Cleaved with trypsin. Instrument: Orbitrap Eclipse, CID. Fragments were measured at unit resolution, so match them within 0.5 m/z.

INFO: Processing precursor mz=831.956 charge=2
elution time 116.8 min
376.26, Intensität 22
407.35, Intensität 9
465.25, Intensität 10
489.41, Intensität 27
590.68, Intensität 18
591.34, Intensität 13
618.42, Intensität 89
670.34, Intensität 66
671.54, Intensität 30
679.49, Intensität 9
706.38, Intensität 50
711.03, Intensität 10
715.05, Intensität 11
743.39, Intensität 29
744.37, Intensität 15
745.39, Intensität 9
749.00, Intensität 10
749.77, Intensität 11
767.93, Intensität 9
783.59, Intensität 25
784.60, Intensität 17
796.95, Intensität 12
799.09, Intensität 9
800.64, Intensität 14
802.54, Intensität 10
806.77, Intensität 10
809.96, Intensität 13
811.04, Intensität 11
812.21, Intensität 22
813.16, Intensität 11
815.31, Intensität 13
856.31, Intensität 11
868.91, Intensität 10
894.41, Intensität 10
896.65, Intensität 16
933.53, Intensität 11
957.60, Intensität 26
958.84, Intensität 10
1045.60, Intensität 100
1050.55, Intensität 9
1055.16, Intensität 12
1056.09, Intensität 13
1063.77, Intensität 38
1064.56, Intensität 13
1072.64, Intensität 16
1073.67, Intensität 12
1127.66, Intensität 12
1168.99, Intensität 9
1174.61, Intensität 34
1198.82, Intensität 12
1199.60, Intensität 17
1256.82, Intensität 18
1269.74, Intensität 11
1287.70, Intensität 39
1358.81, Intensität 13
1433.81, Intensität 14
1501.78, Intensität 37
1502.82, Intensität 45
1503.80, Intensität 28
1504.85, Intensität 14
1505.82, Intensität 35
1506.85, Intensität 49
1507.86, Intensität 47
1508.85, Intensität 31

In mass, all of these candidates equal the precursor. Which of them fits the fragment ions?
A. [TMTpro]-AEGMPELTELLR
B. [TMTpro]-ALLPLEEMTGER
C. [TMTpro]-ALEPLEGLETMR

Answer: C
The b and y ions that match come to 3 for A, 5 for B and 12 for C.

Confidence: 0.99
Assigned peaks: b1 376.26 | y3 407.35 | b2 489.41 | b3 618.42 | y6 706.38 | a5 800.64 | b6 957.60 | y9 1045.60 | b8 1127.66 | y10 1174.61 | b9 1256.82 | y11 1287.70